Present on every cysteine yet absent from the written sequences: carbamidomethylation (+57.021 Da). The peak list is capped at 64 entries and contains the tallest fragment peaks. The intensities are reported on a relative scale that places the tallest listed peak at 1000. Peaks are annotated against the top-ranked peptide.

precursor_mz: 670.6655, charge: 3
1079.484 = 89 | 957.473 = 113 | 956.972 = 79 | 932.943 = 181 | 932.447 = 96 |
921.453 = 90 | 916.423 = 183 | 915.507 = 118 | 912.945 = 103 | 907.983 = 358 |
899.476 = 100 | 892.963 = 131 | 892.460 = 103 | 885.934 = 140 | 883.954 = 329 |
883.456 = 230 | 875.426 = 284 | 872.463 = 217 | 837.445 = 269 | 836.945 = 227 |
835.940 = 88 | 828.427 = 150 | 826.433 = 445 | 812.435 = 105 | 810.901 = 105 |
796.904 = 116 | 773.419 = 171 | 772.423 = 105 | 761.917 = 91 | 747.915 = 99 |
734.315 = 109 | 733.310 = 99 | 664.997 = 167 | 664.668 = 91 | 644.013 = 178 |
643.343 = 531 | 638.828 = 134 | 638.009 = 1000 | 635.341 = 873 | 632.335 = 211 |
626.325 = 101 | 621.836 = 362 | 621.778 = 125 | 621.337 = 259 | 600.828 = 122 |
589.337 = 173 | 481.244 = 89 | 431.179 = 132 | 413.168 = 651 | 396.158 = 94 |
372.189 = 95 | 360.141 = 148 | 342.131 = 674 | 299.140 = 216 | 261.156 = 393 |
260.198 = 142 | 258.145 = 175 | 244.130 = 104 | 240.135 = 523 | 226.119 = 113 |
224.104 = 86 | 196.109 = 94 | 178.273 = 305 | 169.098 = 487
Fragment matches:
638.009: precursor-H3PO4(3+)
635.341: b12-H3PO4(2+)
643.343: y6
240.135: b3
169.098: b2
826.433: b16-H3PO4(2+)
261.156: y2
907.983: y17-H3PO4(2+)
883.954: b17-H3PO4(2+) iso1
875.426: b16(2+)
837.445: y15-H3PO4(2+) iso1
883.456: b17-H3PO4(2+)
836.945: y15-H3PO4(2+)
872.463: y16-H3PO4(2+)
932.943: b17(2+) iso1
664.997: precursor-NH3(3+)
885.934: y15(2+)
600.828: b11(2+)
915.507: b9
957.473: y17(2+) iso1
810.901: b15(2+)
244.130: y2-NH3
912.945: y16-NH3(2+)
932.447: b17(2+)
372.189: y3-H2O
664.668: precursor-H2O(3+)
761.917: b15-H3PO4(2+)
921.453: y16(2+)
956.972: y17(2+)
Best hit: PAAPPRPLDRES[Phospho]PGVENK
How sure: very strong
Modifications: phosphorylation on S12; Elemental formula: C83H137N26O30P; Theoretical neutral mass: 2008.9732 Da; Intensity explained: 56%; Cleavages seen: 9 of 17; Measured neutral mass: 2008.975 Da

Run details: Species listed for the study: Saccharomyces cerevisiae and Homo sapiens. The sample: extract: phosphopeptides (Fe(III)-IMAC enrichment). MS instrument: Orbitrap Fusion Lumos.